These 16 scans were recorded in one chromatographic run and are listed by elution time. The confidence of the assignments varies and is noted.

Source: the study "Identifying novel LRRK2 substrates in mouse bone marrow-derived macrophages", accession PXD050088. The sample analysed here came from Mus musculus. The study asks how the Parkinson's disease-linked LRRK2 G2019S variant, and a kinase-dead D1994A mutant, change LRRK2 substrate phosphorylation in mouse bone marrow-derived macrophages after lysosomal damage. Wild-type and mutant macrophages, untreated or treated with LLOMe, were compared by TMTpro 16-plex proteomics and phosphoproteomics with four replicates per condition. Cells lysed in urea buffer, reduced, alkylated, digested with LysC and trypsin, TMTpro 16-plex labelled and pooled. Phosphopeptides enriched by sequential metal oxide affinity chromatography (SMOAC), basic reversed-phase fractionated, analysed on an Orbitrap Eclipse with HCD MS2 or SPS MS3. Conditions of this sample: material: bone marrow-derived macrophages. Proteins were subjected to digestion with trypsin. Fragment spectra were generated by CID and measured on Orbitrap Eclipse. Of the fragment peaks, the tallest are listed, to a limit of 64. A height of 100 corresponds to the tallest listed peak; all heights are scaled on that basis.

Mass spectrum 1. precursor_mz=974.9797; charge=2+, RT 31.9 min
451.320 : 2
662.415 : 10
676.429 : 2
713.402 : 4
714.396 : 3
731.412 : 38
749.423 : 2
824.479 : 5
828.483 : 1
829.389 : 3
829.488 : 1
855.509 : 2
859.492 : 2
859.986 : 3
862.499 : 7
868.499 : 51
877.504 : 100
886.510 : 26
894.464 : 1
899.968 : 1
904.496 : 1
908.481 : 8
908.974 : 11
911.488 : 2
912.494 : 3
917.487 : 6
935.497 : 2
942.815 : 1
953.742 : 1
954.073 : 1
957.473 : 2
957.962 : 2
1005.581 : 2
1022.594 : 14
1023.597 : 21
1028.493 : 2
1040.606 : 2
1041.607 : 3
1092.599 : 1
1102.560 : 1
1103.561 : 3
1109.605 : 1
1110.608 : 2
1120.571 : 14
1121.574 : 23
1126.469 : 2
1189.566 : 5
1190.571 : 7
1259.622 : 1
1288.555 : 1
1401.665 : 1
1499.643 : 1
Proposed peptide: [TMTpro]-RNSS[Phospho]PPPS[Phospho]PNK[TMTpro] 85%; alternatively something else 15%
Theoretical neutral mass: 1947.9466 Da
Error: -0.9 ppm
Residues the ladder does not order: R1-S4, P5-S8, P9-N10
Assignments:
731.412  b4-H3PO4
1120.571  y7
1022.594  y7-H3PO4
662.415  y3
1190.571  b8-H3PO4 13C
1189.566  b8-H3PO4
829.389  b4
1103.561  y7-NH3
451.320  y1
1102.560  y7-H2O
828.483  y5-H3PO4

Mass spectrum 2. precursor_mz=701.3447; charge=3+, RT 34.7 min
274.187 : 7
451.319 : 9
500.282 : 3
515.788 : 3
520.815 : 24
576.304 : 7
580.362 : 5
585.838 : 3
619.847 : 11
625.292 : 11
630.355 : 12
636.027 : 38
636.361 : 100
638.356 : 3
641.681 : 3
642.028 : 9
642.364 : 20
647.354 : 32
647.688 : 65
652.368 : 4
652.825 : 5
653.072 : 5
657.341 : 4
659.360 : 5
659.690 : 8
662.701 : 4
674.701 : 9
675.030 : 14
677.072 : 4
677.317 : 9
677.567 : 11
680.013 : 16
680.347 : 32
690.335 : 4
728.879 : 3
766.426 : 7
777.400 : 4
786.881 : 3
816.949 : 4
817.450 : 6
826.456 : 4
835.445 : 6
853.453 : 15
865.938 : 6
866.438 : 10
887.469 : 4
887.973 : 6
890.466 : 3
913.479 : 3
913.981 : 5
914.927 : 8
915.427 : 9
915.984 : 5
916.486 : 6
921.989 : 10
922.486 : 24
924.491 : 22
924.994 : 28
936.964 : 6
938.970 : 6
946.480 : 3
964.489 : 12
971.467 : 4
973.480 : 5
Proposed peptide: [TMTpro]-RRS[Phospho]S[Phospho]GLQPQGAPEVR 90%
Theoretical neutral mass: 2101.0156 Da
Error: -1.6 ppm
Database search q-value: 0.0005
Residues the ladder does not order: R1-Q7, P8-A11, P12-E13, V14-R15
Assignments:
853.453  y8
964.489  y9-NH3
625.292  b7++
866.438  b13-H3PO4++ 13C
915.427  b13++ 13C
914.927  b13++
274.187  y2
865.938  b13-H3PO4++
835.445  y8-H2O
500.282  y4

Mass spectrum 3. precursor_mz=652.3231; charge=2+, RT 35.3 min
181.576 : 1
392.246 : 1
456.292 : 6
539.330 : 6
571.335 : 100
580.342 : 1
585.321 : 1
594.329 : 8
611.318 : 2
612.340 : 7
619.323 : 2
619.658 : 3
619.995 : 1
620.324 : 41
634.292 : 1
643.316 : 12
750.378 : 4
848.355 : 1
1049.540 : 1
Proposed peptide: [TMTpro]-SQT[Phospho]M[Oxidation]PALR 80%; alternatively [TMTpro]-S[Phospho]QTM[Oxidation]PALR 5%
Assignments (first sequence):
620.324  parent-CH4SO++
643.316  parent-H2O++
539.330  y5-CH4SO
456.292  y4
750.378  b4-H3PO4
848.355  b4
392.246  b1

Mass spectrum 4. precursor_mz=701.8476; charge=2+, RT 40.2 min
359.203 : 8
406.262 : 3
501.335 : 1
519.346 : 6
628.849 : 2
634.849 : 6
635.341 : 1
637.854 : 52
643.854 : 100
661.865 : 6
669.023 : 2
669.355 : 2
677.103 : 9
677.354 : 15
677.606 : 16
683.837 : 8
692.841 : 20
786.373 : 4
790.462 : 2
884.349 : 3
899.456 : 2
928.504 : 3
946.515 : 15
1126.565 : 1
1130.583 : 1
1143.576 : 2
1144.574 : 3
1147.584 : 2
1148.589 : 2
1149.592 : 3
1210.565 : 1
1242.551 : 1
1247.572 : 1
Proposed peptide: [TMTpro]-TLPSSSS[Phospho]PSR 85%; alternatively [TMTpro]-TLPSSS[Phospho]SPSR 10%
Theoretical neutral mass: 1401.6826 Da
Error: -1.4 ppm
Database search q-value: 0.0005
Residues the ladder does not order: P3-S5, S6-S7, P8-R10
Assignments (first sequence):
692.841  parent-H2O++
946.515  b7-H3PO4
359.203  y3
519.346  b2
786.373  y8-H3PO4
406.262  b1
884.349  y8
790.462  b5
899.456  y9-H3PO4
501.335  b2-H2O
1210.565  b9-H2O

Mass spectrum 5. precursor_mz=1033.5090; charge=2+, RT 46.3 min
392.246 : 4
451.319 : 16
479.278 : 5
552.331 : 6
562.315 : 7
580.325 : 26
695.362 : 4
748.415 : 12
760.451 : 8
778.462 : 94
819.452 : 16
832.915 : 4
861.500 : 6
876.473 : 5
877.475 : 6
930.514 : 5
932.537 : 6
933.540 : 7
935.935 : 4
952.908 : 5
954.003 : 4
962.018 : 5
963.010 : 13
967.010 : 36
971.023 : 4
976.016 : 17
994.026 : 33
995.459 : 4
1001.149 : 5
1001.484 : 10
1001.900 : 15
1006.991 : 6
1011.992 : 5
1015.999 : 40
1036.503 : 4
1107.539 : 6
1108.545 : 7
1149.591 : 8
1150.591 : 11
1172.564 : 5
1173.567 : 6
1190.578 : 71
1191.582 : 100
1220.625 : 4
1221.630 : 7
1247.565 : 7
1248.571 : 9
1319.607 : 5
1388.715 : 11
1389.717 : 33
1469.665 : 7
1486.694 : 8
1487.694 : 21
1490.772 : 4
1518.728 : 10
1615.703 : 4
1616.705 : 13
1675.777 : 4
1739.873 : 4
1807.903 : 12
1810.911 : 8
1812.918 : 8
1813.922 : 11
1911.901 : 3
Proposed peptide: [TMTpro]-SSTPAAGC[Carbamidomethyl]AT[Phospho]PTEK[TMTpro] 99%
Theoretical neutral mass: 2065.0048 Da
Error: -0.7 ppm
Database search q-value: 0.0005
Residues the ladder does not order: P4-A5, P11-E13
Assignments:
1191.582  b10-H3PO4 13C
778.462  y4
1190.578  b10-H3PO4
580.325  b3
451.319  y1
819.452  b6
748.415  b5
1388.715  y11-H3PO4
1150.591  y8-H3PO4 13C
1248.571  y8 13C
1149.591  y8-H3PO4
760.451  y4-H2O
1486.694  y11
1469.665  y11-NH3
933.540  y6-H3PO4 13C
1108.545  b9 13C
562.315  b3-H2O
1247.565  y8
1107.539  b9
932.537  y6-H3PO4
861.500  y5-H3PO4
552.331  a3
479.278  b2
876.473  b7
1220.625  y9-H3PO4
1036.503  b8
1615.703  b13
392.246  b1

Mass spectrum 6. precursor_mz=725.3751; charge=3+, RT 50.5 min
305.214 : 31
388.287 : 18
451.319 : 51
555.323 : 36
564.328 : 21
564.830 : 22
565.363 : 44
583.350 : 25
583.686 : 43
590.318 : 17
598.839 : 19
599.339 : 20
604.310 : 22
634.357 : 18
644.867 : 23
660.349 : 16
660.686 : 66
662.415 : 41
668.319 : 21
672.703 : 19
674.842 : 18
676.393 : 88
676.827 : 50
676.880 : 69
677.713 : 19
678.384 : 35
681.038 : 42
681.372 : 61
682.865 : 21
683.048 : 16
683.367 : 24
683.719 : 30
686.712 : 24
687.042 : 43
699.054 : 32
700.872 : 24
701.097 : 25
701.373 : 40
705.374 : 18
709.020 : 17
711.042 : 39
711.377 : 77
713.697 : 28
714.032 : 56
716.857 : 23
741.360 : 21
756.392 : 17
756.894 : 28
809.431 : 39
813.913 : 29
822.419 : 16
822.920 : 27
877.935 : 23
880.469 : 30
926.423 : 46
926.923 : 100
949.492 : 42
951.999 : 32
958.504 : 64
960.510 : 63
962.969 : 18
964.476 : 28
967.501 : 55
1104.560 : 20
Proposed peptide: [TMTpro]-RLSES[Phospho]LHSADENK[TMTpro] 90%; alternatively [TMTpro]-RLS[Phospho]ESLHSADENK[TMTpro] 10%
Theoretical neutral mass: 2173.1026 Da
Error: +0.4 ppm
Residues the ladder does not order: R1-L6, D10-E11
Assignments (first sequence):
676.393  y3-H2O
967.501  y6
451.319  y1
565.363  y2
949.492  y6-H2O
809.431  y4
555.323  b7-H3PO4++
305.214  whole tag
880.469  y5
756.894  b11-H3PO4++ 13C
604.310  b7++
1104.560  y7
599.339  b8-H3PO4++ 13C
598.839  b8-H3PO4++
634.357  b9-H3PO4++
756.392  b11-H3PO4++

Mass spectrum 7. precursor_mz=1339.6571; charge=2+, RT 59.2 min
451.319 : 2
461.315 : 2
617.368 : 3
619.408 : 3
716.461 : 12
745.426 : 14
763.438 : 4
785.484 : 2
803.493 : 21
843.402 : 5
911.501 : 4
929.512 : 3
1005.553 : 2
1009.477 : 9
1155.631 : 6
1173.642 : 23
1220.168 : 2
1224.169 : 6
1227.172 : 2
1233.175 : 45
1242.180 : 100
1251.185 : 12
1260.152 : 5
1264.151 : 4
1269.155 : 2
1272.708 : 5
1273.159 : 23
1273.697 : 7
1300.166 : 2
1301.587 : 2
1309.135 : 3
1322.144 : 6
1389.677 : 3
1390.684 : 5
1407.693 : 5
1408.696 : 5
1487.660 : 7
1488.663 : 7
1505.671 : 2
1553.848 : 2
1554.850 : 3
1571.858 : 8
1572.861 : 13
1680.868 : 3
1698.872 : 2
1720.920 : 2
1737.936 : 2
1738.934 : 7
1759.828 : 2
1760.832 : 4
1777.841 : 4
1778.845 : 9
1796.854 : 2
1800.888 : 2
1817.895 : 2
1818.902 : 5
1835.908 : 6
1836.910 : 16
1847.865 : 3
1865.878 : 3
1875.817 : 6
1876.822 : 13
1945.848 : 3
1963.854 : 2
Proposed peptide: [TMTpro]-RSS[Phospho]QPS[Phospho]PTTVPASDSPPAK[TMTpro] 50%; alternatively [TMTpro]-RS[Phospho]SQPS[Phospho]PTTVPASDSPPAK[TMTpro] 45%
Assignments (first sequence):
1173.642  y9
803.493  y5
745.426  b4-H3PO4
1572.861  y13 13C
716.461  y4
1009.477  b6-H3PO4
1571.858  y13
1488.663  b10-H2O 13C
1487.660  b10-H2O
1835.908  y15
1875.817  b14
1155.631  y9-H2O
1408.696  b10-H3PO4 13C
843.402  b4
1407.693  b10-H3PO4
1272.708  y10
1777.841  b14-H3PO4
1554.850  y13-H2O 13C
617.368  b3-H3PO4
619.408  y3
1505.671  b10
1737.936  y15-H3PO4
1005.553  y7
785.484  y5-H2O
451.319  y1
1553.848  y13-H2O
1817.895  y15-H2O
461.315  b1

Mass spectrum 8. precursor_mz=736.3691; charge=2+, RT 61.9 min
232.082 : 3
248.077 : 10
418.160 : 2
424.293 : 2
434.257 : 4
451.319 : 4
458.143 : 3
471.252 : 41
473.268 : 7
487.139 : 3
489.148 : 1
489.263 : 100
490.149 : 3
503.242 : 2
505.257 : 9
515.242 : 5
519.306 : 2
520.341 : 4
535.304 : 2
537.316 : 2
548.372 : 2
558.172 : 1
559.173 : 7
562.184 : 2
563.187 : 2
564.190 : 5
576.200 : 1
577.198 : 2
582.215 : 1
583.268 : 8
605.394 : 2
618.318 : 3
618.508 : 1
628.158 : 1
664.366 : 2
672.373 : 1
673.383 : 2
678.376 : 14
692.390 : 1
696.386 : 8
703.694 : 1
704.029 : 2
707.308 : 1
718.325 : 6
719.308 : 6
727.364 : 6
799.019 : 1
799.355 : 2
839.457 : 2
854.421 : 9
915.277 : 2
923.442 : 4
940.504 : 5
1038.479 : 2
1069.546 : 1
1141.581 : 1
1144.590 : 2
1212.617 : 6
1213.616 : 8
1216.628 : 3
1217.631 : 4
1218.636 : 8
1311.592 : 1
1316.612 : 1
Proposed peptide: [TMTpro]-ETFGDS[Phospho]K[TMTpro] 90%
Theoretical neutral mass: 1470.7253 Da
Error: -1.1 ppm
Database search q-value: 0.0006
Residues the ladder does not order: F3-D5
Assignments:
854.421  b5
727.364  parent-H2O++
940.504  y6-H3PO4
520.341  y2-H3PO4
434.257  b1
451.319  y1
923.442  b6-H3PO4
618.318  y2
839.457  y5-H3PO4
535.304  b2
664.366  b3-H2O
1038.479  y6
692.390  y4-H3PO4

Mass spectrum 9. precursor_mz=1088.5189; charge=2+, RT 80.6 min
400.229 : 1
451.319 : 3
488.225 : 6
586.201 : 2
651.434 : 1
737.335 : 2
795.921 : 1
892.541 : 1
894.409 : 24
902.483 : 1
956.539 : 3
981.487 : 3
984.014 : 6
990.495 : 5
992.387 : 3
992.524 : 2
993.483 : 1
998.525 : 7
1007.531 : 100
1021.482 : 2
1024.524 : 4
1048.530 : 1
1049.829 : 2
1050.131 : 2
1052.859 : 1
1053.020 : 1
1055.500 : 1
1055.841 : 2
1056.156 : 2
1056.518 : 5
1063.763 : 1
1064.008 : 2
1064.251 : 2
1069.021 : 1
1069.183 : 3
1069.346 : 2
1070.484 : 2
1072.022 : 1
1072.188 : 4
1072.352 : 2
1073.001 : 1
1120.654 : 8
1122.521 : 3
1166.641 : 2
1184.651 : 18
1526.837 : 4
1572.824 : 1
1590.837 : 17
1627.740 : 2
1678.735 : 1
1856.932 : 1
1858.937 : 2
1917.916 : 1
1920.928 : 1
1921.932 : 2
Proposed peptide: [Acetyl]-S[Phospho]YGRPPPDVEGM[Oxidation]TSLK[TMTpro] 99%
Theoretical neutral mass: 2175.0244 Da
Error: -0.5 ppm
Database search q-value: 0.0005
Residues the ladder does not order: G3-R4, P5-D8, V9-E10, G11-T13, S14-L15
Assignments:
894.409  b8-H3PO4
1184.651  y8
1590.837  y12
1120.654  y8-CH4SO
488.225  b4-H3PO4
984.014  y15++
1056.518  parent-CH4SO++
1526.837  y12-CH4SO
1122.521  b10-H3PO4
451.319  y1
956.539  y6
992.387  b8
1627.740  b15-H3PO4
1166.641  y8-H2O
586.201  b4
795.921  y12++
902.483  y14++
892.541  y6-CH4SO
1572.824  y12-H2O
993.483  b9-H3PO4
651.434  y3

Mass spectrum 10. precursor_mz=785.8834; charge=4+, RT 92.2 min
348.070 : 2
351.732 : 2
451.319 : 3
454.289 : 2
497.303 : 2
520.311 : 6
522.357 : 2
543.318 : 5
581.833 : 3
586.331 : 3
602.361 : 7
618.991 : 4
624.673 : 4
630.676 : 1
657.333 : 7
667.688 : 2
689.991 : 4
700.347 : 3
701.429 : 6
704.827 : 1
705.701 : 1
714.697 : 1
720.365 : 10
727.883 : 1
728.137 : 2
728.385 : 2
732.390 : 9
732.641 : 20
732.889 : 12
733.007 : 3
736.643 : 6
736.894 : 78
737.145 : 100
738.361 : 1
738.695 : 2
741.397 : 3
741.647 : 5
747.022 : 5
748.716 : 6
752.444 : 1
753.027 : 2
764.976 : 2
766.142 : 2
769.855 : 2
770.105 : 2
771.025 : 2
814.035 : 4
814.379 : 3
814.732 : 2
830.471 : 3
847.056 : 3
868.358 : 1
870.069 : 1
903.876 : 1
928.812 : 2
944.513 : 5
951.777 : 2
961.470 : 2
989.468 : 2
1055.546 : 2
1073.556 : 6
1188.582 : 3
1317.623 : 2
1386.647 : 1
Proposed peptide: [TMTpro]-LQRPK[TMTpro]EES[Phospho]S[Phospho]EDENEVSNILR 90%
Theoretical neutral mass: 3139.5085 Da
Error: -1.3 ppm
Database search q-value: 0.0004
Residues the ladder does not order: L1-R3, P4-E6, S16-I18
Assignments:
602.361  y5
701.429  y6
1073.556  y9
944.513  y8
689.991  b11+++
814.035  b14+++
830.471  y7
1188.582  y10
847.056  b15+++
733.007  b12+++
497.303  b7+++
454.289  b6+++
351.732  b3++
989.468  b19+++
1317.623  y11
771.025  b13+++
1055.546  y9-H2O
951.777  b18+++
1386.647  y12-H3PO4

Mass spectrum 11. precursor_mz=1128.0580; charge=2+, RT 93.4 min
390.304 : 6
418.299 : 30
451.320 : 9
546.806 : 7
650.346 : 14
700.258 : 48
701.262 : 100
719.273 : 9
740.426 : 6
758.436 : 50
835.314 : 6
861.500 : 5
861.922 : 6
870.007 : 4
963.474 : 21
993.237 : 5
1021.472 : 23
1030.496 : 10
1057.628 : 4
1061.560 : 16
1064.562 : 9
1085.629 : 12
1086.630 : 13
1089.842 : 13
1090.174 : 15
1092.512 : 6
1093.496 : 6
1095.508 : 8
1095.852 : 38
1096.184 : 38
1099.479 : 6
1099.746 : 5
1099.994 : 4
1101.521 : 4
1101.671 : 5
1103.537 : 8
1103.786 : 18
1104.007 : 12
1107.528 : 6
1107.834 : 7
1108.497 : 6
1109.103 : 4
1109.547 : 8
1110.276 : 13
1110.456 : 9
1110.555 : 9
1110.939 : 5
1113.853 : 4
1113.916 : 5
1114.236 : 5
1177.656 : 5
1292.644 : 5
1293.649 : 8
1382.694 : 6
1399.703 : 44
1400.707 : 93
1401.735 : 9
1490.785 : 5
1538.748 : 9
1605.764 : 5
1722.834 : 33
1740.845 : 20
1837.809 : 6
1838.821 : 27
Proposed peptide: [TMTpro]-LPSSS[Phospho]PPLEPTDTSVTSR 75%; alternatively [TMTpro]-LPSS[Phospho]SPPLEPTDTSVTSR 10%; alternatively [TMTpro]-LPS[Phospho]SSPPLEPTDTSVTSR 5%
Assignments (first sequence):
758.436  b5-H3PO4
1399.703  y13
418.299  b1
963.474  y9
650.346  y6
390.304  a1
1092.512  y10
1837.809  y17
1605.764  b12
1292.644  b9

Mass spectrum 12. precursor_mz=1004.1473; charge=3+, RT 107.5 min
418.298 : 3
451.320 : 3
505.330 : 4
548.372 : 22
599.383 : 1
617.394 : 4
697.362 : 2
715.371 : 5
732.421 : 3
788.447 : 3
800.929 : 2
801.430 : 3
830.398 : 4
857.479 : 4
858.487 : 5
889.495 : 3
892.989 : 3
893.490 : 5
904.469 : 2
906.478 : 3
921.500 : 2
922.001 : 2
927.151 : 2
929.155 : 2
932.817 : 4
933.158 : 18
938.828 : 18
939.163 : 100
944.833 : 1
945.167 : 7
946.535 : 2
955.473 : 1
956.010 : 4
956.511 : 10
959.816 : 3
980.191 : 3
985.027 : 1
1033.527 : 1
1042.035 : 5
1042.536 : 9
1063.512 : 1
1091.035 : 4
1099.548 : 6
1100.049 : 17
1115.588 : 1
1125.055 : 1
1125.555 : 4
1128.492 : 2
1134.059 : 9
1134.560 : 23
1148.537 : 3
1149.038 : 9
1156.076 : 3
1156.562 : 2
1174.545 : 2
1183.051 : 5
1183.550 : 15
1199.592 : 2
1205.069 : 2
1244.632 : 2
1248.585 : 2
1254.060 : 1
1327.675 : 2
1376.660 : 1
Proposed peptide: [TMTpro]-LSPGETPEESLRLAGS[Phospho]GDDS[Phospho]PK[TMTpro] 99%
Theoretical neutral mass: 3009.4230 Da
Error: -1.0 ppm
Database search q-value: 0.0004
Residues the ladder does not order: P3-E5, P7-E8, S10-R12, L13-A14, S16-D18
Assignments:
548.372  y2
1149.038  b19++ 13C
1042.536  b18-H3PO4++ 13C
1099.548  b19-H3PO4++
893.490  b14++ 13C
715.371  y3
1042.035  b18-H3PO4++
1183.051  b20-H3PO4++
956.010  b16-H3PO4++
830.398  y4
505.330  b2
617.394  y3-H3PO4
1148.537  b19++
732.421  y4-H3PO4
418.298  b1
788.447  b5
892.989  b14++
801.430  b12++ 13C
451.320  y1
889.495  b6
800.929  b12++
904.469  y6-H3PO4
922.001  b15++ 13C
1244.632  b9
697.362  y3-H2O
1128.492  y8-H3PO4
921.500  b15++
1115.588  b8

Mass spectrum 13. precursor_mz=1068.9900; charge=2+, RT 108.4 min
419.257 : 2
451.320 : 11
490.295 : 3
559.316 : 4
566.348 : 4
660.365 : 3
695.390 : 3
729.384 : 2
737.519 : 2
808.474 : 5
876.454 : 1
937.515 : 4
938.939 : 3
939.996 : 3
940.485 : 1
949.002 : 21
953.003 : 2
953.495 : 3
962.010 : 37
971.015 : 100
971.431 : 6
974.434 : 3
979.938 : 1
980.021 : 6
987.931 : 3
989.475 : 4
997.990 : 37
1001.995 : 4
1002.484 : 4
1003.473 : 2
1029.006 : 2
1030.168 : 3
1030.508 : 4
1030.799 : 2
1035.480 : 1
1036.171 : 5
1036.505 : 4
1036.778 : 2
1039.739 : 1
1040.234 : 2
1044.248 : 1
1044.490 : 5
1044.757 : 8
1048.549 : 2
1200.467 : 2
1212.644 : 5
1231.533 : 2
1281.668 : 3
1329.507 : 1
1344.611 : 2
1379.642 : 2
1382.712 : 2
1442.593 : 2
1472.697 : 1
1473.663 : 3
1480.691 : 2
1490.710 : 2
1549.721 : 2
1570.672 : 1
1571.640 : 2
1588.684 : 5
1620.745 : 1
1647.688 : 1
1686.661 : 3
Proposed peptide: [TMTpro]-NAS[Phospho]TS[Phospho]FQELEDK[TMTpro] 98%
Theoretical neutral mass: 2135.9674 Da
Error: -0.9 ppm
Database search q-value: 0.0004
Residues the ladder does not order: F6-Q7
Assignments:
451.320  y1
1212.644  y7
1588.684  b11-H3PO4
808.474  y4
566.348  y2
937.515  y5
559.316  b3-H3PO4
695.390  y3
1281.668  y8-H3PO4
1473.663  b10-H3PO4
1686.661  b11
490.295  b2
660.365  b4-H3PO4
974.434  b6-H3PO4
1480.691  y9
1549.721  y10-H3PO4
1379.642  y8
1571.640  b10
1442.593  b9
1048.549  y6-NH3
1200.467  b7
419.257  b1
1344.611  b9-H3PO4
1382.712  y9-H3PO4
1231.533  b8-H3PO4
1329.507  b8
1647.688  y10
1620.745  y11-H3PO4

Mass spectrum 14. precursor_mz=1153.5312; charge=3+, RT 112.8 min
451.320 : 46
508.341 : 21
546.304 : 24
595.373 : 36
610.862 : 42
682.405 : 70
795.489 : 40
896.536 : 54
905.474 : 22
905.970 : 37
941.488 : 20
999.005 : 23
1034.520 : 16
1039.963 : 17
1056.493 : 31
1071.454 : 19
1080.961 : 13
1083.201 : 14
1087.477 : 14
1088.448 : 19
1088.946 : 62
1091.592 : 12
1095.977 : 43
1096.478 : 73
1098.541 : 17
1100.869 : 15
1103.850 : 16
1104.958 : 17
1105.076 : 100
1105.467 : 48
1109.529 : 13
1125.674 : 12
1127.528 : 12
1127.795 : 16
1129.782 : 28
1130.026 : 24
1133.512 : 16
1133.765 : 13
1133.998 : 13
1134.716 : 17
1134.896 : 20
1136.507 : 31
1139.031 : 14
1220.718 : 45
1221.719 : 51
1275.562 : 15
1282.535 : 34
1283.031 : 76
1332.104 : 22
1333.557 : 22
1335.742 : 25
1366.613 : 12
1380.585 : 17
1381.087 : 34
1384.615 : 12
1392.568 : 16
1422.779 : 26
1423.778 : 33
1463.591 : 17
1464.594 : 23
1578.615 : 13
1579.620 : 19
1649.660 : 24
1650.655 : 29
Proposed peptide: [TMTpro]-EEDM[Oxidation]LS[Phospho]GTEADAGC[Carbamidomethyl]GLSDPNLTLSSGK[TMTpro] 90%; alternatively [TMTpro]-EEDM[Oxidation]LSGT[Phospho]EADAGC[Carbamidomethyl]GLSDPNLTLSSGK[TMTpro] 5%
Theoretical neutral mass: 3457.5763 Da
Error: -1.3 ppm
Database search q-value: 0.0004
Residues the ladder does not order: E1-T8, G13-L16, P19-L21
Assignments (first sequence):
682.405  y4
896.536  y6
1221.719  y9 13C
451.320  y1
1220.718  y9
610.862  y9++
795.489  y5
905.970  y15++ 13C
595.373  y3
1423.778  y11 13C
1650.655  b12 13C
1422.779  y11
1335.742  y10
1649.660  b12
1464.594  b10 13C
905.474  y15++
508.341  y2
1579.620  b11 13C
1098.541  y19++
1463.591  b10
1392.568  b9
1578.615  b11

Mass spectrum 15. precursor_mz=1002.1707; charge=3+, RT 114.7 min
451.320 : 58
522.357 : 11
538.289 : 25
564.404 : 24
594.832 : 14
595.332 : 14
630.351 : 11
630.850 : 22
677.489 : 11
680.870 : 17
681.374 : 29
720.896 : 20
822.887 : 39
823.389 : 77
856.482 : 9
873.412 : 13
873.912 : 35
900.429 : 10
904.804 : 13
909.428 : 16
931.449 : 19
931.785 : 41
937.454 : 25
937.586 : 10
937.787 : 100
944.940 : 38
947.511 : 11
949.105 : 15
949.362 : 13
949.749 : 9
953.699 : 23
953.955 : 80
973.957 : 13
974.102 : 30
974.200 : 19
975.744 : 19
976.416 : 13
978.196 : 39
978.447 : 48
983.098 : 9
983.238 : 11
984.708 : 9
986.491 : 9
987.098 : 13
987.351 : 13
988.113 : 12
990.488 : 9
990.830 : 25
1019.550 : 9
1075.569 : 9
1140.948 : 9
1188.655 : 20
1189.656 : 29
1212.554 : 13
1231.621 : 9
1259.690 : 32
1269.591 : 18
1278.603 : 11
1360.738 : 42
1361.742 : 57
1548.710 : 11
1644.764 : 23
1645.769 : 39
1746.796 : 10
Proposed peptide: [TMTpro]-AAAASAAEAGIATPGTEDS[Phospho]DDALLK[TMTpro] 75%; alternatively [TMTpro]-AAAASAAEAGIATPGT[Phospho]EDSDDALLK[TMTpro] 15%
Assignments (first sequence):
823.389  y12++ 13C
451.320  y1
1361.742  b13 13C
1360.738  b13
822.887  y12++
1645.769  y12 13C
1259.690  b12
564.404  y2
1644.764  y12
1188.655  b11
873.412  y13++
947.511  b8
677.489  y3
1075.569  b10

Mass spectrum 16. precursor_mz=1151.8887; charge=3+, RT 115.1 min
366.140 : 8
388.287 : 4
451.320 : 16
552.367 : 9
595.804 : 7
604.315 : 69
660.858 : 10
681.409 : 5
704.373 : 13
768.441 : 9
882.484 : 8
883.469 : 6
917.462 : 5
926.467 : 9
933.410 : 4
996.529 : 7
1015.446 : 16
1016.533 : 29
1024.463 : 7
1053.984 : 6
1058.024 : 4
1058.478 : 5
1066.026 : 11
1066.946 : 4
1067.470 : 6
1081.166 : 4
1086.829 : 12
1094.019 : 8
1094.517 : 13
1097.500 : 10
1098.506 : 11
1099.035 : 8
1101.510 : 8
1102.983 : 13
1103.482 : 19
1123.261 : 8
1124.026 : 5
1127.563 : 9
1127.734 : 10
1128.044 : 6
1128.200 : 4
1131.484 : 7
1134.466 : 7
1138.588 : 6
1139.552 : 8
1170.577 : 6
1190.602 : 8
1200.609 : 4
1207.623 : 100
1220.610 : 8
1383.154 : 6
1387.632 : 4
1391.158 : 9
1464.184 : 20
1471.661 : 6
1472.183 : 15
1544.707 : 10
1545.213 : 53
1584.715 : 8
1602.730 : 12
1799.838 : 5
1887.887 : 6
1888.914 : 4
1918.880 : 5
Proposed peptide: [TMTpro]-NGSDS[Phospho]GLVGSGSSISDLESLPNNNSETK[TMTpro] 55%; alternatively [TMTpro]-NGS[Phospho]DSGLVGSGSSISDLESLPNNNSETK[TMTpro] 30%
Assignments (first sequence):
1207.623  y8
604.315  y8++
1016.533  b8-H3PO4
1015.446  b7
451.320  y1
704.373  y10++
1602.730  b14
660.858  y9++
768.441  y4
552.367  y2
926.467  y14++
1584.715  b14-H2O
1190.602  y8-NH3
882.484  y5
595.804  y8-NH3++
996.529  y6
1170.577  y20++
681.409  y3
917.462  b7-H3PO4